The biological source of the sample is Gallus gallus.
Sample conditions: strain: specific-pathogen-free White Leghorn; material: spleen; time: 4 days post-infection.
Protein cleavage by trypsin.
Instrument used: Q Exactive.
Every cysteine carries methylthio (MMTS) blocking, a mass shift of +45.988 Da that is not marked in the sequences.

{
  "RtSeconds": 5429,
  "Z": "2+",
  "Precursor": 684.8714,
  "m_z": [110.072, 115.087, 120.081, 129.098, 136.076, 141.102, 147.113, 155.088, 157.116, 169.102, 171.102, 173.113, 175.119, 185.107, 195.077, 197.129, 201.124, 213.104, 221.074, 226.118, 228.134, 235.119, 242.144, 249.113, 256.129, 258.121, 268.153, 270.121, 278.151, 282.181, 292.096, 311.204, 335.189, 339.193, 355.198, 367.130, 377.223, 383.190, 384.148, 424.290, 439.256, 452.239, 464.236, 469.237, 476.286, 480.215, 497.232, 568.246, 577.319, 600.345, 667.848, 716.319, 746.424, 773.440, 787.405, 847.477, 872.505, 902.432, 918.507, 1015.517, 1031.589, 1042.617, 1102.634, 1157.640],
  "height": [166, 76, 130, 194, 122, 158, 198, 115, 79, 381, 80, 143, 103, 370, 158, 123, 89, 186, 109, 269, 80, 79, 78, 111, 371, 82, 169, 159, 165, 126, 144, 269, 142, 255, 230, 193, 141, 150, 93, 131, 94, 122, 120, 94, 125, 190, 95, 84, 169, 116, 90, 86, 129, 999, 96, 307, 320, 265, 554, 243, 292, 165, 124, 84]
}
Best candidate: NPDGLVPVLETSK
Estimated confidence: high, 99%
PTMs: none; Molecular formula: C60H101N15O21; Theoretical neutral mass: 1367.7296 Da; Error: -1.0 ppm; Share of listed intensity explained: 29%; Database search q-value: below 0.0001; Source protein: Glutathione S-transferase omega (GSTO2, A0A8V0ZJE0); Protein positions: 67-79; Species: Gallus gallus; Neutral mass: 1367.728 Da; Order not fixed by the main ion series: N1-P2, P7-V8, T11-S12
Annotated peaks:
147.113	y_1
335.189	y_3
464.236	y_4
577.319	y_5
773.440	y_7
872.505	y_8
1042.617	y_10
1157.640	y_11
384.148	b_4
497.232	b_5
195.077	b_2-17
367.130	b_4-17
480.215	b_5-17
469.237	a_5
383.190	internal PDGL
439.256	internal PVLE